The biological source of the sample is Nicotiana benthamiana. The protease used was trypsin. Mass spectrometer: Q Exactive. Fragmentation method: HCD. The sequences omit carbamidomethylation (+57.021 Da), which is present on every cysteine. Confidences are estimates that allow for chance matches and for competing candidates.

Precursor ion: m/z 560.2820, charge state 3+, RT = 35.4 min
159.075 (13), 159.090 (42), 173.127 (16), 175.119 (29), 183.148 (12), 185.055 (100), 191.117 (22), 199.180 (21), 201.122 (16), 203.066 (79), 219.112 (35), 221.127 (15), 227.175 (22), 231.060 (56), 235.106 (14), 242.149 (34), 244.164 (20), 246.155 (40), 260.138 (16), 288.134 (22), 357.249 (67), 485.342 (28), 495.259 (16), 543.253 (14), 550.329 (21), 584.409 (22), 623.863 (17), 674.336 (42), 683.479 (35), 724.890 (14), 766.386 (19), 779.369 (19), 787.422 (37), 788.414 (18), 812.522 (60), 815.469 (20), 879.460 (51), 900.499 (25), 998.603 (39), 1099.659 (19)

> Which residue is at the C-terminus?
K = lysine.

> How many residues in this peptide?
Its length is 14 residues.

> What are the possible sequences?
DDSDFTWEVVKPLK (very high)

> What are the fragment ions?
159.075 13 n/a
159.090 42 imm(W)
173.127 16 n/a
175.119 29 n/a
183.148 12 n/a
185.055 100 n/a
191.117 22 n/a
199.180 21 n/a
201.122 16 n/a
203.066 79 a2+
219.112 35 n/a
221.127 15 n/a
227.175 22 n/a
231.060 56 b2+
235.106 14 n/a
242.149 34 n/a
244.164 20 n/a
246.155 40 n/a
260.138 16 internal TW-CO
288.134 22 internal TW
357.249 67 y3+
485.342 28 y4+
495.259 16 n/a
543.253 14 n/a
550.329 21 y9++
584.409 22 y5+
623.863 17 y10++
674.336 42 n/a
683.479 35 y6+
724.890 14 y12++
766.386 19 n/a
779.369 19 n/a
787.422 37 n/a
788.414 18 n/a
812.522 60 y7+
815.469 20 n/a
879.460 51 n/a
900.499 25 n/a
998.603 39 y8+
1099.659 19 y9+